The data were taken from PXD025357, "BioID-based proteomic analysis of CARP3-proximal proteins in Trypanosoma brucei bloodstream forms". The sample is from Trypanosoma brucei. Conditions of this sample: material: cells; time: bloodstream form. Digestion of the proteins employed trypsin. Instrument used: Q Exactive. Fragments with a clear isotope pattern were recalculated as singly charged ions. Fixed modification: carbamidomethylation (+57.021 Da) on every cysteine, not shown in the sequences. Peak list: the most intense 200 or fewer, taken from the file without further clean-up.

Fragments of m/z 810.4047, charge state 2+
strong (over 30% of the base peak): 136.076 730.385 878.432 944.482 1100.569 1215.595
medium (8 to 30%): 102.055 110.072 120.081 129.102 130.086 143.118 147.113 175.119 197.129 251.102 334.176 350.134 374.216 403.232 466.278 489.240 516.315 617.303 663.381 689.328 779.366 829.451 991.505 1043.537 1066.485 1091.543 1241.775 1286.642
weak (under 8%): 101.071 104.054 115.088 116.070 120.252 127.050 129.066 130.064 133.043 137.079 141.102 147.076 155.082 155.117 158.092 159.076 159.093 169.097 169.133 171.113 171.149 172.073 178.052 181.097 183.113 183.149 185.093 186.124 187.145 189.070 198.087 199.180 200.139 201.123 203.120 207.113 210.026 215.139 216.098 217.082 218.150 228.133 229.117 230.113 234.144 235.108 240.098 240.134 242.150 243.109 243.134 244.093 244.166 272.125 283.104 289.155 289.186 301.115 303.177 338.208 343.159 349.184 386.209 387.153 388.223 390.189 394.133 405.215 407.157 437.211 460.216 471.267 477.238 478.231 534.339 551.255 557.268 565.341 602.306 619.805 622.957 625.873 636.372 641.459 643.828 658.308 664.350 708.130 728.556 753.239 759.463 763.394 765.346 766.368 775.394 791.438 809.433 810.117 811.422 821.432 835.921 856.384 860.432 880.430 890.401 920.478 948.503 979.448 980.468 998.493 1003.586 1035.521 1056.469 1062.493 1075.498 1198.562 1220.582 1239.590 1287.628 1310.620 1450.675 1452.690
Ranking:
- GLYADGVDVIQDAQR (prob. 0.99)
Molecular formula: C69H110N20O25
Intensity explained: 50%
Bond coverage: 13 of 14
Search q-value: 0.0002
Source protein: Signal recognition particle subunit SRP72 (Tb10.61.0850, Q387W1)
Position in protein: 500-514
Taxon: Trypanosoma brucei
Peak labels:
  101.071 immonium Q
  136.076 immonium Y
  137.079 immonium Y isotope
  143.118 a2
  158.092 y1-NH3
  171.113 b2
  175.119 y1
  207.113 internal-YA-CO
  216.098 internal-QD-CO
  235.108 internal-YA
  242.150 internal-IQ
  244.093 internal-QD
  272.125 internal-DGV
  303.177 y2
  334.176 b3
  343.159 internal-ADGV
  350.134 internal-YAD
  374.216 y3
  387.153 internal-DGVD
  405.215 b4
  407.157 internal-YADG
  489.240 y4
  617.303 y5
  643.828 y12++
  730.385 y6
  829.451 y7
  944.482 y8
  1043.537 y9
  1100.569 y10
  1198.562 y11-NH3
  1215.595 y11
  1286.642 y12